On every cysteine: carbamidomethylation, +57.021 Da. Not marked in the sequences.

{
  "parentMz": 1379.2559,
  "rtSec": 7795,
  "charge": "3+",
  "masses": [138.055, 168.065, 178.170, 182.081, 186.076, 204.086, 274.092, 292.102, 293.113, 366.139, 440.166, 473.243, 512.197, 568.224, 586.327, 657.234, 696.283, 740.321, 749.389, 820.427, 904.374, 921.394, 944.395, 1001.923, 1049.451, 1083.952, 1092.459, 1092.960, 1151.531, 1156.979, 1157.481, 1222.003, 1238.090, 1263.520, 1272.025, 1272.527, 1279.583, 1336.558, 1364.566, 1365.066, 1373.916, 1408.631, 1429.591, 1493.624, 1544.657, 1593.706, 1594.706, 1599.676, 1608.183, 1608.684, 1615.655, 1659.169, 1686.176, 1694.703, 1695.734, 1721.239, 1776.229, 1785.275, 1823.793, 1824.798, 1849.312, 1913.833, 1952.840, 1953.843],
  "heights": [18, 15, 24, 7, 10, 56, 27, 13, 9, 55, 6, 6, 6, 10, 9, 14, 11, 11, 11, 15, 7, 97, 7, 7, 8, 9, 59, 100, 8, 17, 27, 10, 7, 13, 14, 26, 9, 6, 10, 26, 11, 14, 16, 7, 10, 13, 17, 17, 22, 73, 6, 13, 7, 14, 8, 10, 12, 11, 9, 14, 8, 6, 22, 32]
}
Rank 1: LMEVLYASDEQEGQTEEPEAEEQAHDQQPQQQEEY
Probability correct: 0.99
Elemental formula: C172H255N45O72S | Calculated monoisotopic mass: 4134.7396 Da | Precursor mass error: +1.5 ppm | Explained intensity: 66% | Bond coverage: 17 of 34 | Source protein: Microtubule-associated protein RP/EB family member 2 (Mapre2, Q8R001) | Taxon: Mus musculus | Neutral mass: 4134.746 Da | Order not shown by the fragments: L1-V4, S8-E10, G13-Q14, T15-E16, P18-A24, H25-Q27, P29-Q30
Labelled peaks: 182.081 y(1) | 293.113 y(2)-H2O | 440.166 y(3) | 473.243 b(4) | 568.224 y(4) | 586.327 b(5) | 696.283 y(5) | 740.321 internal PQQQEE | 749.389 b(6) | 820.427 b(7) | 904.374 y(7)-NH3 | 921.394 y(7) | 1049.451 y(8) | 1083.952 y(18)-NH3++ | 1092.459 y(18)++ | 1092.960 y(18)++ iso1 | 1151.531 b(10) | 1156.979 y(19)++ | 1157.481 y(19)++ iso1 | 1263.520 y(21)-NH3++ | 1272.025 y(21)++ | 1272.527 y(21)++ iso1 | 1279.583 b(11) | 1364.566 y(23)++ | 1365.066 y(23)++ iso1 | 1408.631 b(12) | 1429.591 y(11) | 1593.706 b(14) | 1594.706 b(14) iso1 | 1599.676 b(28)-NH3++ | 1608.183 b(28)++ | 1608.684 b(28)++ iso1 | 1823.793 b(16) | 1824.798 b(16) iso1 | 1952.840 b(17) | 1953.843 b(17) iso1

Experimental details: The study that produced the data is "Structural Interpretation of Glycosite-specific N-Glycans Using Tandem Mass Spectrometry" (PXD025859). Experimental condition: organism: Mus musculus; material: brain; treatment: untreated; extract: C18 desalting, MAX then HILIC glycopeptide enrichment. Proteolysis: trypsin. The measurements used Orbitrap Fusion Lumos as the mass spectrometer and HCD for fragmentation.